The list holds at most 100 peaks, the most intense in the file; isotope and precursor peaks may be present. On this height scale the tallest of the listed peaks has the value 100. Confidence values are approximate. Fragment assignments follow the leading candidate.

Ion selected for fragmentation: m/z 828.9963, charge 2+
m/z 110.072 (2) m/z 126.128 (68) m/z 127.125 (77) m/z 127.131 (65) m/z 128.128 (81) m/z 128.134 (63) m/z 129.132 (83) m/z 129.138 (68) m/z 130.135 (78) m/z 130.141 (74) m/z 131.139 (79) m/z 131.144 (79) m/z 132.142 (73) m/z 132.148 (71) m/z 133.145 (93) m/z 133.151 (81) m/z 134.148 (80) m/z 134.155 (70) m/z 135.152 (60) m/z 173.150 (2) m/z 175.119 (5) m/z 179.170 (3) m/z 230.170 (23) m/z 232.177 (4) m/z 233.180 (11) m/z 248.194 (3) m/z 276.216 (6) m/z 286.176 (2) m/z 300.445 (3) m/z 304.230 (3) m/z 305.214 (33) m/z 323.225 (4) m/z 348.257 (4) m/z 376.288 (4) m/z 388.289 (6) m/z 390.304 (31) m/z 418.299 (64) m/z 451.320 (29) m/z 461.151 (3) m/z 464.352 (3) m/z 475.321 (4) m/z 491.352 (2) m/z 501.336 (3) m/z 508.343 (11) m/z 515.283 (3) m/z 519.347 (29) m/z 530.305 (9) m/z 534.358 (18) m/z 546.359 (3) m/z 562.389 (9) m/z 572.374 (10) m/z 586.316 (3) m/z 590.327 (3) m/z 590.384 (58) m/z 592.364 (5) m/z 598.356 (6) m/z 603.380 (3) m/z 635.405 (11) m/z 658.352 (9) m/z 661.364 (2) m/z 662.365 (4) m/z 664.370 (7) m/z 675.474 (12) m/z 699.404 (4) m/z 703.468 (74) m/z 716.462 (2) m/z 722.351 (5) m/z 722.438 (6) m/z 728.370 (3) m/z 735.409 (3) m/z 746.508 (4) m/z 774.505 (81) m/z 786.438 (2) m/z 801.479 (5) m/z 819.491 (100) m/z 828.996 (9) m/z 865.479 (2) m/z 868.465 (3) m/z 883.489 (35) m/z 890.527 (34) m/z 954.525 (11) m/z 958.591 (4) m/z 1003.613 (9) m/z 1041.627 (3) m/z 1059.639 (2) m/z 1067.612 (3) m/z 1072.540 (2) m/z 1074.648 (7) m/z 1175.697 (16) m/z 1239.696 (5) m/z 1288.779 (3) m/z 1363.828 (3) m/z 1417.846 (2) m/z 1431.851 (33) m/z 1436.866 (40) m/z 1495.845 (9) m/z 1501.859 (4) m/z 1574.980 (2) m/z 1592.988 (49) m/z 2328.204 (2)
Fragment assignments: tag reporter (126.128) | tag reporter (127.125) | tag reporter (127.131) | tag reporter (128.128) | tag reporter (128.134) | tag reporter (129.132) | tag reporter (129.138) | tag reporter (130.135) | tag reporter (130.141) | tag reporter (131.139) | tag reporter (131.144) | tag reporter (132.142) | tag reporter (132.148) | tag reporter (133.145) | tag reporter (133.151) | tag reporter (134.148) | tag reporter (134.155) | tag reporter (135.152) | internal TAL (286.176) | cleaved tag (305.214) | a1 (390.304) | b1 (418.299) | y1 (451.320) | a2 (491.352) | b2-H2O (501.336) | b2 (519.347) | y2-CH4SO (534.358) | a3 (562.389) | b3-H2O (572.374) | b3 (590.384) | y2 (598.356) | y3-CH4SO (635.405) | a4 (675.474) | y3 (699.404) | b4 (703.468) | y4-CH4SO (722.438) | a5 (746.508) | b5 (774.505) | y4 (786.438) | y5-CH4SO (819.491) | precursor++ (828.996) | y5-H2O (865.479) | y5 (883.489) | y6-CH4SO (890.527) | y6 (954.525) | b7 (958.591) | y7-CH4SO (1003.613) | b8-H2O (1041.627) | b8 (1059.639) | y7 (1067.612) | y8-CH4SO (1074.648) | y9-CH4SO (1175.697) | y9 (1239.696)
Top hit: (+304.21)-ITALAPSTM(+15.99)K(+304.21)
Posterior probability: 99%
Formula: C61[13C]14H131N13[15N]4O21S | Monoisotopic mass: 1655.9777 Da | Cleavages seen: 9 of 9 | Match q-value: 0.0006 | Measured neutral mass: 1655.978 Da | Peptide ends: one end was not made by the enzyme | Residues the ladder does not order: none

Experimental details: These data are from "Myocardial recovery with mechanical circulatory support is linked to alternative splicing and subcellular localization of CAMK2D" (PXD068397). Origin (species): Homo sapiens. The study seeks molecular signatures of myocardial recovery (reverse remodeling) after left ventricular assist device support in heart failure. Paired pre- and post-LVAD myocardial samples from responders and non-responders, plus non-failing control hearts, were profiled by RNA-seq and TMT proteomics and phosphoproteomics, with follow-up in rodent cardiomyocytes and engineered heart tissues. For digestion, trypsin was used. The peptides were measured on Q Exactive HF-X. Fragments with a clear isotope pattern were recalculated as singly charged ions.